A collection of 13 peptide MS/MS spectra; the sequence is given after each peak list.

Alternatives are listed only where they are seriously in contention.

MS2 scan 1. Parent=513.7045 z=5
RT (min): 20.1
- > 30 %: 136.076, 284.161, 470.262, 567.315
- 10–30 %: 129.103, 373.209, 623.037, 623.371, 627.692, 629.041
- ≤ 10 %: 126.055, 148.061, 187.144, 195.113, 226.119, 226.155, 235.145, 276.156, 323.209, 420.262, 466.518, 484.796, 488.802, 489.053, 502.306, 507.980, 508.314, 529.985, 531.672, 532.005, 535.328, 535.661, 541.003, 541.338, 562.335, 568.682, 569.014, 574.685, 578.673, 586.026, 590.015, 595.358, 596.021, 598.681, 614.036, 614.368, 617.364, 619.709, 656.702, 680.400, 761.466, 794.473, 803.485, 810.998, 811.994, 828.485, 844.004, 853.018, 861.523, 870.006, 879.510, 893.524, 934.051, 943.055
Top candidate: KTISKTKGRPKAPQVYTIPPPKE
Certainty: very likely
Matched intensity: 58% | Neutral mass: 2563.486 Da
Fragment ions:
136.076  imm. Y
148.061  y1
195.113  internal PP
226.119  internal PQ
226.155  internal PK
276.156  y2
284.161  y5++
323.209  internal PPK
373.209  y3
420.262  internal PPPK
470.262  y4
507.980  b14+++
508.314  b14+++ isotope
541.003  b15+++
541.338  b5-NH3
567.315  y5
595.358  b16+++
629.041  b17+++
680.400  y6
761.466  b14++
810.998  b15++
934.051  b17-H2O++
943.055  b17++

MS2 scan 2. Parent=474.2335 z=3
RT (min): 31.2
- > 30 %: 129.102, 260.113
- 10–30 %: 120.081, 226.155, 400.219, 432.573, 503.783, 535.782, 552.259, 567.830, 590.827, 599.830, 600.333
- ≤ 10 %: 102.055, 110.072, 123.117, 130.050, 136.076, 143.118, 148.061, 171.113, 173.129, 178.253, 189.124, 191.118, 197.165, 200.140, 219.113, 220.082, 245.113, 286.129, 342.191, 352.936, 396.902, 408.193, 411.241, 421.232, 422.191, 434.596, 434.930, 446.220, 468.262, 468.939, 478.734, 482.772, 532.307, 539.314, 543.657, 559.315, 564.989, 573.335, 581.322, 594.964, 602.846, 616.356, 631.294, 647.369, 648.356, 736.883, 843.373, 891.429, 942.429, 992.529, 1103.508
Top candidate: FAVPDYRSSHLE
Certainty: very likely
Matched intensity: 15% | Neutral mass: 1419.679 Da
Fragment ions:
102.055  imm. E
110.072  imm. H
120.081  imm. F
130.050  y1-H2O
136.076  imm. Y
148.061  y1
191.118  a2
219.113  b2
446.220  y7++
552.259  y9++
891.429  y7
1103.508  y9

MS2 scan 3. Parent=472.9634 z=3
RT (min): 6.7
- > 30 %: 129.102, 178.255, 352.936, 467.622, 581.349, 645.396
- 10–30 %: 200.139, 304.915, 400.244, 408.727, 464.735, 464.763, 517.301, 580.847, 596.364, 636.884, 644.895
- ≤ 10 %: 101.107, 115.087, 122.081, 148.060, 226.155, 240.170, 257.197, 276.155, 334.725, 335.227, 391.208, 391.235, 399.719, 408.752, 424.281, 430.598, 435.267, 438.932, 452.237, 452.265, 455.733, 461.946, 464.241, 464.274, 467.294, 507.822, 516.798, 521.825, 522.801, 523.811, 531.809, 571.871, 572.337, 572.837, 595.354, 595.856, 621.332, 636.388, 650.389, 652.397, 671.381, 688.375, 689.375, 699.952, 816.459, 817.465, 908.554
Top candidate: KKKTSRKQRKE
Certainty: near certain
Matched intensity: 18% | Neutral mass: 1415.868 Da
Fragment ions:
101.107  a1
129.102  b2++
148.060  y1
240.170  b2-NH3
257.197  b2
276.155  y2
516.798  y8++
572.337  y9-NH3++
572.837  y9-NH3++ isotope
580.847  y9++
644.895  y10++
671.381  y5-NH3

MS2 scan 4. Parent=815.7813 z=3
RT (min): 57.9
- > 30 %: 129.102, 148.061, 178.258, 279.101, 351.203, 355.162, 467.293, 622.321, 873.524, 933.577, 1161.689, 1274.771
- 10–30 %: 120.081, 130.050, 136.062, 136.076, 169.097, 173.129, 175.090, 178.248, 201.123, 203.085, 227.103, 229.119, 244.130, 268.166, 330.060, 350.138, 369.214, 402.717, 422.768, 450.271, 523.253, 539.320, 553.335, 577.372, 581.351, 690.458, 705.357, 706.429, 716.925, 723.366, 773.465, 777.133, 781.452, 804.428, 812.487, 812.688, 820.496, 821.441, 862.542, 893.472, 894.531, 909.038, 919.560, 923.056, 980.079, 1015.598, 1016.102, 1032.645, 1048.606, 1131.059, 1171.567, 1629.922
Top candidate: LPGLPLVTAAVELPEQPAVTVAME
Certainty: very likely
Matched intensity: 44% | Neutral mass: 2444.322 Da
Fragment ions:
130.050  y1-H2O
148.061  y1
244.130  internal TAA
268.166  b3
279.101  y2
350.138  y3
355.162  internal PEQ
369.214  internal PAVT
523.253  internal PEQPA
539.320  internal PAVTVA
553.335  internal PLVTAA
577.372  internal PGLPLV
622.321  internal PEQPAV
690.458  b7
862.542  b9
933.577  b10
1032.645  b11
1161.689  b12
1171.567  y11
1274.771  b13

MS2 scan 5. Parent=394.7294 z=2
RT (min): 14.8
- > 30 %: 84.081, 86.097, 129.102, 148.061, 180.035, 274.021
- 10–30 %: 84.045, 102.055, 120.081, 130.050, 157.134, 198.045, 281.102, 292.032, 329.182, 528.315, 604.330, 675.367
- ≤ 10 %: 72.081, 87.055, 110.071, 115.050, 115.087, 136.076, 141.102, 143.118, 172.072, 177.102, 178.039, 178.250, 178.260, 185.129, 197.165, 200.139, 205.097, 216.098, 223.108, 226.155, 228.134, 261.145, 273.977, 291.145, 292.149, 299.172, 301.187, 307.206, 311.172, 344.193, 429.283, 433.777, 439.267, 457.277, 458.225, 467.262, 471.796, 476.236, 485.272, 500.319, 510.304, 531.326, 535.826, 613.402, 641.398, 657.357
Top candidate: LAKTGGLE
Certainty: near certain
Matched intensity: 52% | Neutral mass: 787.444 Da
Fragment ions:
84.045  imm. E-H2O
84.081  imm. K-NH3
86.097  imm. L/I
102.055  imm. E
130.050  y1-H2O
148.061  y1
157.134  a2
185.129  b2
216.098  internal TGG
228.134  internal GGL
261.145  y2
301.187  internal AKT
329.182  y7-H2O++
344.193  internal KTGG
458.225  y5-H2O
476.236  y5
500.319  a6
510.304  b6-H2O
528.315  b6
604.330  y6
613.402  a7
641.398  b7
657.357  y7-H2O
675.367  y7

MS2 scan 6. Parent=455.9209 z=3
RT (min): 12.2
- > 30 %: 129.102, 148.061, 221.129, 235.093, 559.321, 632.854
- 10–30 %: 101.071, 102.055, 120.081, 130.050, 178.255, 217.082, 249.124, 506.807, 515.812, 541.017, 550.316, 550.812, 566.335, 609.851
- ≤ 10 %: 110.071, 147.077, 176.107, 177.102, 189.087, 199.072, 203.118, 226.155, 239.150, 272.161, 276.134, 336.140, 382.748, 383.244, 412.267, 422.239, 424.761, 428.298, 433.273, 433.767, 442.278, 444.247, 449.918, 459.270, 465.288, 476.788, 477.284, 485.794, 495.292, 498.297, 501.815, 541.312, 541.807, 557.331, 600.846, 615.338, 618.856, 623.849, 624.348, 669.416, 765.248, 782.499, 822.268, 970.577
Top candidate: TFQKRQKLTSE
Certainty: near certain
Matched intensity: 66% | Neutral mass: 1364.741 Da
Fragment ions:
101.071  imm. Q
102.055  imm. E
120.081  imm. F
130.050  y1-H2O
148.061  y1
189.087  internal TS
217.082  y2-H2O
221.129  a2
235.093  y2
249.124  b2
276.134  internal FQ
336.140  y3
422.239  y7-H2O++
449.918  parent-H2O+++
459.270  b7++
495.292  y8++
506.807  b8-H2O++
515.812  b8++
550.316  y9-H2O++
550.812  y9-NH3++
557.331  b9-H2O++
559.321  y9++
566.335  b9++
600.846  b10-H2O++
609.851  b10++
623.849  y10-H2O++
624.348  y10-H2O++ isotope
632.854  y10++

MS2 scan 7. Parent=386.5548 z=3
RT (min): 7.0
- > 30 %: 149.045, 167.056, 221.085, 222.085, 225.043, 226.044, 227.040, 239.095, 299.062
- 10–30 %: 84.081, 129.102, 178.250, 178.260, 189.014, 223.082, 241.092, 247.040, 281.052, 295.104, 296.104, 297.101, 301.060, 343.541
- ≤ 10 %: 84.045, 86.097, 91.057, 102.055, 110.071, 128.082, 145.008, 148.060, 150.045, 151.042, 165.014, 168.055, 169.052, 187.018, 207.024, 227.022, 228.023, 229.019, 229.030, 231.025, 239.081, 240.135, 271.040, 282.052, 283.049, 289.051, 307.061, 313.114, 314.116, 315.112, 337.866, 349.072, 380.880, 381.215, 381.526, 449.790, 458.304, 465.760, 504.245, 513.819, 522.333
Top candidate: ARARAKAERE
Certainty: very likely
Matched intensity: 3% | Neutral mass: 1156.643 Da
Fragment ions:
84.045  imm. E-H2O
84.081  imm. K-NH3
102.055  imm. E
148.060  y1
380.880  parent-NH3+++
465.760  y8++
504.245  y4

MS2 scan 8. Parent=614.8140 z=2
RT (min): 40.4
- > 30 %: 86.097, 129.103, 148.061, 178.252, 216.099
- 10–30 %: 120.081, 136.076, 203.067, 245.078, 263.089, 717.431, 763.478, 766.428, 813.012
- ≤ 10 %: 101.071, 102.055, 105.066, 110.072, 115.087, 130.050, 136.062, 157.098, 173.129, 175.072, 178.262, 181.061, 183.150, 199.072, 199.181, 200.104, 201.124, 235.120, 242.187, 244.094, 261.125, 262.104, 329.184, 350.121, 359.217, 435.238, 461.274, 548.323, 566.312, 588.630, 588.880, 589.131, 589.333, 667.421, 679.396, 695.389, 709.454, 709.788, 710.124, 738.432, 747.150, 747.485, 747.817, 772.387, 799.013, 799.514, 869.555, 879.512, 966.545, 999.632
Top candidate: LSPHIFALSDE
Certainty: near certain
Matched intensity: 33% | Neutral mass: 1227.613 Da
Fragment ions:
86.097  imm. L/I
102.055  imm. E
110.072  imm. H
120.081  imm. F
130.050  y1-H2O
148.061  y1
173.129  a2
201.124  b2
245.078  y2-H2O
263.089  y2
350.121  y3
435.238  b4
548.323  b5
566.312  internal PHIFA
679.396  internal PHIFAL
695.389  b6
738.432  a7
766.428  b7
879.512  b8
966.545  b9

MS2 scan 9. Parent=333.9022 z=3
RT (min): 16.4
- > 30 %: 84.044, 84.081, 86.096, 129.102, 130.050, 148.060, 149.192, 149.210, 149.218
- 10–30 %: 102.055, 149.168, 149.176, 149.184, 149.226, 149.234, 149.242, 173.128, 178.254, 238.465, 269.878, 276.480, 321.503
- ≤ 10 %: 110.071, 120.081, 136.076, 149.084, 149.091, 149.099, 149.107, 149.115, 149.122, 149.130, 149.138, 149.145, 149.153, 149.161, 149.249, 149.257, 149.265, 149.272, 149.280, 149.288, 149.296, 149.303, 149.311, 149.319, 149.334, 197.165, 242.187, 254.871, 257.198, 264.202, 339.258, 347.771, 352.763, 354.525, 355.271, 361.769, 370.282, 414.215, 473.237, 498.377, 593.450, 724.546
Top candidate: KKKLKILE
Certainty: very likely
Matched intensity: 40% | Neutral mass: 998.685 Da
Fragment ions:
84.044  imm. E-H2O
84.081  imm. K-NH3
86.096  imm. L/I
102.055  imm. E
129.102  b2++
130.050  y1-H2O
148.060  y1
257.198  b2
355.271  internal LKI
361.769  b6-NH3++
370.282  b6++
498.377  b4

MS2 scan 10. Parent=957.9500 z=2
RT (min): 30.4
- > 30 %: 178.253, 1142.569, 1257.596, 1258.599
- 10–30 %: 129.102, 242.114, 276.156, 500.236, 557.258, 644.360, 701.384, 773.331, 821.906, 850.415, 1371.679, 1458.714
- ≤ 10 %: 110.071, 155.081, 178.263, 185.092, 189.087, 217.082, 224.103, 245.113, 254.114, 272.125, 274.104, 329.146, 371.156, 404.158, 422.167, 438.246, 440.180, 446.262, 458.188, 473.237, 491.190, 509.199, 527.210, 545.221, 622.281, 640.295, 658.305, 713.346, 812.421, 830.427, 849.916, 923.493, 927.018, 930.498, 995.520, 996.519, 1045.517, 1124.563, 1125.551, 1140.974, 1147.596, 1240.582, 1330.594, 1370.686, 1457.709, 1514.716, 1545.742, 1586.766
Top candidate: SEGPSSLDPSQEGPTGLKE
Certainty: near certain
Matched intensity: 62% | Neutral mass: 1913.885 Da
Fragment ions:
155.081  internal GP
185.092  internal PS
189.087  a2
217.082  b2
224.103  internal GPS-H2O
242.114  internal GPS
254.114  internal PSS-H2O
272.125  internal PSS
274.104  b3
276.156  y2
329.146  internal GPSS
371.156  b4
440.180  b5-H2O
446.262  y4
458.188  b5
500.236  internal PSSLD
527.210  b6-H2O
545.221  b6
640.295  b7-H2O
644.360  y6
658.305  b7
701.384  y7
773.331  b8
812.421  y8-H2O
830.427  y8
849.916  y17++
1045.517  y10
1124.563  y11-H2O
1125.551  y11-NH3
1142.569  y11
1240.582  y12-NH3
1257.596  y12
1258.599  y12 isotope
1370.686  y13
1457.709  y14
1458.714  y14 isotope

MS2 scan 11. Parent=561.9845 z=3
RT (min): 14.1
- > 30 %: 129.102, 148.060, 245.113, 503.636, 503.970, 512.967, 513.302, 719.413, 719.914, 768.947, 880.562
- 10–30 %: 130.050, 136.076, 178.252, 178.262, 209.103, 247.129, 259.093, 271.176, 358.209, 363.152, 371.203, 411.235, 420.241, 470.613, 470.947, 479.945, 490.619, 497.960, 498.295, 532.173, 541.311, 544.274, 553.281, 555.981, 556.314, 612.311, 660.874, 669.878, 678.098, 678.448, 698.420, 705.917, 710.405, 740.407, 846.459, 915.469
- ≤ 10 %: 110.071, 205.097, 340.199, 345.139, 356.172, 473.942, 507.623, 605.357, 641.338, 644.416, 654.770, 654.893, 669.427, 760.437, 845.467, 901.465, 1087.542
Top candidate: VDRPGSKVNKKEVVE
Certainty: near certain
Matched intensity: 34% | Neutral mass: 1682.932 Da
Fragment ions:
130.050  y1-H2O
148.060  y1
247.129  y2
371.203  b3
411.235  b8-H2O++
420.241  b8++
490.619  y13+++
541.311  b10++
555.981  parent-H2O+++
556.314  parent-NH3+++
605.357  b11++
612.311  b6
660.874  b12-H2O++
669.878  b12++
710.405  b13-H2O++
719.413  b13++
719.914  b13++ isotope
740.407  b7
760.437  b14-NH3++
768.947  b14++
845.467  y7

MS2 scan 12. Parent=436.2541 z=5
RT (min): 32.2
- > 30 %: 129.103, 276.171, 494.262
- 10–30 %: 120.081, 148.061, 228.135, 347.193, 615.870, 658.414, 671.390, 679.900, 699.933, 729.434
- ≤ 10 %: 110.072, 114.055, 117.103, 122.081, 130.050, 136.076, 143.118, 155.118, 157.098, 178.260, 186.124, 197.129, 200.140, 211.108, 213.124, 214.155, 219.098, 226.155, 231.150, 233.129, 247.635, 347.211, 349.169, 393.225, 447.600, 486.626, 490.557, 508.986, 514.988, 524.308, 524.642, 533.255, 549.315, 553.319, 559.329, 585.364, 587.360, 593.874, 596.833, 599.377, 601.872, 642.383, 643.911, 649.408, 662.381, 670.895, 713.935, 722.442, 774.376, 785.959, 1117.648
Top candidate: (+42.01)-AVQISKKRKFVADGIFKAE
Certainty: very likely
Matched intensity: 27% | Neutral mass: 2176.234 Da
Fragment ions:
114.055  b1
120.081  imm. F
130.050  y1-H2O
148.061  y1
213.124  b2
219.098  y2
247.635  y4++
347.193  y3
494.262  y4
524.308  b14+++
524.642  b14+++ isotope
699.933  b12++
785.959  b14++

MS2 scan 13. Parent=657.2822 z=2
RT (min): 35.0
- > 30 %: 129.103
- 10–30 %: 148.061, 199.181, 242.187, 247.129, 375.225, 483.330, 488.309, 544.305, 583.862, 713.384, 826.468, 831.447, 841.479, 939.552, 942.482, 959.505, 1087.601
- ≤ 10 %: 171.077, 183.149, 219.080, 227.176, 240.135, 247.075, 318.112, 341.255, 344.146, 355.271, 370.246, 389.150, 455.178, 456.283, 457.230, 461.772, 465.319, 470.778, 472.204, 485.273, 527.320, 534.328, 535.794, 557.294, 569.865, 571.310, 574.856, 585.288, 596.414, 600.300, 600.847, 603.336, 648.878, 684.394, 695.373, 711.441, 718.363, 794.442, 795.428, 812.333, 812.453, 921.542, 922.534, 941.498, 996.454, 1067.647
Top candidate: DMAALEKDYEE
Certainty: very likely
Matched intensity: 7% | Neutral mass: 1312.550 Da
Fragment ions:
148.061  y1
219.080  a2
247.075  b2
318.112  b3
389.150  b4
812.333  y6
996.454  y8

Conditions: organism=Homo sapiens. HA/SBP-tagged ACAD10 affinity-purified from HepG2 lysate with anti-HA or streptavidin beads; S-Trap digestion with trypsin/LysC; nano-LC reversed-phase C18 gradient; Orbitrap Fusion Lumos DDA with HCD, Orbitrap MS1/MS2; Proteome Discoverer Sequest search. Fragmentation: HCD; instrument: Orbitrap Fusion Lumos.